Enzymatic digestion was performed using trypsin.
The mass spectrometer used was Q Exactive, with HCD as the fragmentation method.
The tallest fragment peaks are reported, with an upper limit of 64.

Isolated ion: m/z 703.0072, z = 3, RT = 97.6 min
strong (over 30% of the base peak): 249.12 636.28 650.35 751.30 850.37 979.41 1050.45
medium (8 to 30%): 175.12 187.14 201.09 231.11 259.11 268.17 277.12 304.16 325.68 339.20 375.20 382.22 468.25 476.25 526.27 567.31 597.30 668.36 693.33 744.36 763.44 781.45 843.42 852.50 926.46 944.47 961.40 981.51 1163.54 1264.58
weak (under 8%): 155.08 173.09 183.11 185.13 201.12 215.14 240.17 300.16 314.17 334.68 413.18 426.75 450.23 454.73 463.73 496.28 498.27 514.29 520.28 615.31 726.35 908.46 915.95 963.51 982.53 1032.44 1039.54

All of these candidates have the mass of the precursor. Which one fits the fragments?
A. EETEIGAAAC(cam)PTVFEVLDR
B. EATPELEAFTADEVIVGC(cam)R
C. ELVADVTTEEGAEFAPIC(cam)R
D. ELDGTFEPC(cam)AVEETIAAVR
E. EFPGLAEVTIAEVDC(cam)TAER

Answer E: EFPGLAEVTIAEVDC(cam)TAER.

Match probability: 99%
Fragment matches: 175.12 [y1 +R], 304.16 [y2 +E], 375.20 [y3 +A], 476.25 [y4 +T], 636.28 [y5 +C(cam)], 751.30 [y6 +D], 850.37 [y7 +V], 979.41 [y8 +E], 1050.45 [y9 +A], 1163.54 [y10 +I], 1264.58 [y11 +T], 915.95 [y17++], 277.12 [b2 +EF], 615.31 [b6], 744.36 [b7 +E], 843.42 [b8 +V], 944.47 [b9 +T], 961.40 [y8-H2O], 1032.44 [y9-H2O], 259.11 [b2-H2O], 413.18 [b4-H2O], 526.27 [b5-H2O], 597.30 [b6-H2O], 726.35 [b7-H2O], 926.46 [b9-H2O], 1039.54 [b10-H2O], 249.12 [a2], 155.08 [PG internal], 173.09 [TA internal], 183.11 [VT-H2O internal], 185.13 [LA internal], 187.14 [TI-CO internal], 201.09 [AE internal], 201.12 [VT internal], 215.14 [TI internal], 268.17 [PGL internal], 300.16 [AEV internal], 314.17 [LAE internal], 339.20 [PGLA internal], 468.25 [PGLAE internal], 567.31 [PGLAEV internal]